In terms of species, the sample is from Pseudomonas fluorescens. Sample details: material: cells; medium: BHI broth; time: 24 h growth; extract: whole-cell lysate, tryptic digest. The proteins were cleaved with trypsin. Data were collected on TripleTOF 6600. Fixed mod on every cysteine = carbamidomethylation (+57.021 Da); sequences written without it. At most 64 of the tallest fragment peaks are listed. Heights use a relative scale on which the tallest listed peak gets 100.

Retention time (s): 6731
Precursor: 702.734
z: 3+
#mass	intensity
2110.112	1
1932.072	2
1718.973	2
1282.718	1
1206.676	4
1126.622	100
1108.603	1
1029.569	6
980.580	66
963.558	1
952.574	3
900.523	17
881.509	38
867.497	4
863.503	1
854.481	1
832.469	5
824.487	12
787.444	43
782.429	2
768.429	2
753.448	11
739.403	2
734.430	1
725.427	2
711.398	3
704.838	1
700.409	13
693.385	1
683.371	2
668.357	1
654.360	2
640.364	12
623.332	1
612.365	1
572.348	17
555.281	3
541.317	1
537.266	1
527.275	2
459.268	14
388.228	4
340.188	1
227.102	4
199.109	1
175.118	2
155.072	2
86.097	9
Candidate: VGIEQLIAGVPELSQIANVR
Certainty: 70%
Runners-up: VGIEQLIAGVPELSQLANVR [25%]
Mass alone cannot separate the I and L versions.
Precursor neutral mass: 2105.180 Da
Peak identities (top candidate): imm L/I (86.097); y1 (175.118); int(PE-CO) (199.109); int(PE) (227.102); int(PEL) (340.188); y3 (388.228); y4 (459.268); b5 (527.275); int(PELSQ) (555.281); y5 (572.348); b6-NH3 (623.332); b6 (640.364); int(PELSQI) (668.357); y6-NH3 (683.371); y6 (700.409); b7 (753.448); y7 (787.444); b8 (824.487); y16++ (854.481); b9-H2O (863.503); b9 (881.509); y8 (900.523); b10-NH3 (963.558); b10 (980.580); y9 (1029.569); y10-H2O (1108.603); y10 (1126.622); b12 (1206.676); y12 (1282.718); b17 (1718.973); b19 (1932.072)